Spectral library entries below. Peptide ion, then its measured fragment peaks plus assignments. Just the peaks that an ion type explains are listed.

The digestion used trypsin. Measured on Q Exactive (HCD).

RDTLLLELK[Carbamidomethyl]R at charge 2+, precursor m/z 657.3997
112.087	7	Imm-R-NH3
157.108	10	y1-H2O
158.093	6	y1-NH3
175.119	65	y1
255.110	6	b2-NH3
272.135	18	b2
343.209	5	y2-NH3
373.184	6	b3
473.320	19	y3
486.268	10	b4
599.351	17	b5
602.362	7	y4
648.886	100	precursor-NH3++
712.432	8	b6
715.450	10	y5
813.484	10	a7
828.531	9	y6
841.477	34	b7
926.567	6	a8
941.612	7	y7
954.560	13	b8
1042.659	23	y8
1122.647	6	b9-NH3
1139.678	28	b9
1157.688	19	y9
Match confidence: very likely